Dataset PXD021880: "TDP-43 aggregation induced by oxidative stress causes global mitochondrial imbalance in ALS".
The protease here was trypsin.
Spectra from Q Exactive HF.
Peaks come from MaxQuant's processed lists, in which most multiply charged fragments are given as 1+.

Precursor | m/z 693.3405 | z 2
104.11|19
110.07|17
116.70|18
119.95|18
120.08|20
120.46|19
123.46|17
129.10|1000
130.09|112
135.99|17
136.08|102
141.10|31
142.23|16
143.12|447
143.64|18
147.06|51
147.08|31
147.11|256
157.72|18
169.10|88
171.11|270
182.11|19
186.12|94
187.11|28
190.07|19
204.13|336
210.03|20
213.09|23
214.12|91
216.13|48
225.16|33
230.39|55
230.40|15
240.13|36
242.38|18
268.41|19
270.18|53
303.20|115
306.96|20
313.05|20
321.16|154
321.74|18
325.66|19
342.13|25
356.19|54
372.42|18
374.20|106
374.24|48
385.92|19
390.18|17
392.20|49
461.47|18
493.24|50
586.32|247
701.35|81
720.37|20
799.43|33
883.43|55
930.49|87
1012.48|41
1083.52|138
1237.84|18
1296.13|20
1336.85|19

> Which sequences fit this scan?
1. SSKAEYNLTAC(+71.04)K, 0.90

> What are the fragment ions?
{"129.10": "y1-H2O+", "130.09": "y1-NH3+", "136.08": "Y immonium", "147.08": "a2+", "147.11": "y1+", "321.16": "y2+", "356.19": "b4-H2O+", "374.20": "b4+", "392.20": "y3+", "493.24": "y4+", "720.37": "y6+", "883.43": "y7+", "1012.48": "y8+", "1083.52": "y9+"}

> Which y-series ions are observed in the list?
y1, y2, y3, y4, y6, y7, y8 and y9.

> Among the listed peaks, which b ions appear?
b4.

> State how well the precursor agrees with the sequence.
Theoretical m/z 693.3401; mass error +0.6 ppm.

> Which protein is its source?
Zinc finger protein 800 (Znf800, Q0VEE6), residues 349 to 360.